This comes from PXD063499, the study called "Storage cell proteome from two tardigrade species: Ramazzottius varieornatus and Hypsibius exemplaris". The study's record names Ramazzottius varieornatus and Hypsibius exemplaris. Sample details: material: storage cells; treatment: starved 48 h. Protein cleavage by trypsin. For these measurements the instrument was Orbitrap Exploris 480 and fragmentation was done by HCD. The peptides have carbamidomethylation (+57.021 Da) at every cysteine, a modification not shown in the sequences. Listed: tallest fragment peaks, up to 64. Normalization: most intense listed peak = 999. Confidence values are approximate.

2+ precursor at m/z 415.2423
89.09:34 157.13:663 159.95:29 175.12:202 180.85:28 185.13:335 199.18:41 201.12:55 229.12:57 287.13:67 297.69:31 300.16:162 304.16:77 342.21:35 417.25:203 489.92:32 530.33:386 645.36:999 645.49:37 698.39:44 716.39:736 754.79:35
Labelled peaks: {"157.13": "a2", "175.12": "y1", "185.13": "b2", "201.12": "int(DL-CO)", "229.12": "int(DL)", "287.13": "y2-NH3", "300.16": "b3", "304.16": "y2", "417.25": "y3", "530.33": "y4", "645.36": "y5", "698.39": "y6-H2O", "716.39": "y6"}
Peptide matches:
1. LADLIER | confident, 98%
PTMs: none
Chemical formula: C36H64N10O12
Precursor error: -0.6 ppm
Measured neutral mass: 828.470 Da
Residues whose order the peaks leave open: none